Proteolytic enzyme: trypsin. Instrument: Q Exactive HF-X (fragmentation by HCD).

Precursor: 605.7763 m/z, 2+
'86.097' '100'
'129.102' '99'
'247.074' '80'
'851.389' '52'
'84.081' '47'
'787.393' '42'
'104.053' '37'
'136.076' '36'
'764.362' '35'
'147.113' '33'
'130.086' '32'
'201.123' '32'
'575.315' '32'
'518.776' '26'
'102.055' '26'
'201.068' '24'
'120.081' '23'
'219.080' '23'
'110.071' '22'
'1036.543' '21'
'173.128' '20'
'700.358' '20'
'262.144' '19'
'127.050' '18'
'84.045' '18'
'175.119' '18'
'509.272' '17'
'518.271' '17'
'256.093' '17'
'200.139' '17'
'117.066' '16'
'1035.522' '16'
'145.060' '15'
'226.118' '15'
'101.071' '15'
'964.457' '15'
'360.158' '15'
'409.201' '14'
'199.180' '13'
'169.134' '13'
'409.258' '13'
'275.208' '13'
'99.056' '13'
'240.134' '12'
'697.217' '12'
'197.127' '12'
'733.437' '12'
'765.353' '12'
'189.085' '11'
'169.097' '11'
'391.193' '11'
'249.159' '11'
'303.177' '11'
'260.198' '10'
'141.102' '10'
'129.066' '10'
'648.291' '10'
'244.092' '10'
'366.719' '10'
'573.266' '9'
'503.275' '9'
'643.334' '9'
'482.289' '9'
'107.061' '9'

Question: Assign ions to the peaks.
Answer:
- 84.045: Imm-Q-NH3
- 84.081: Imm-K-NH3
- 86.097: Imm-L/I
- 101.071: Imm-Q
- 104.053: Imm-M
- 129.102: y1-H2O
- 130.086: y1-NH3
- 147.113: y1
- 219.080: a2
- 247.074: b2
- 262.144: y2
- 360.158: b3
- 503.275: y4
- 700.358: y7-CH4SO
- 764.362: y7
- 787.393: y8-CH4SO
- 851.389: y8

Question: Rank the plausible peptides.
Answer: MDLSGGM(ox)LQDK, 0.99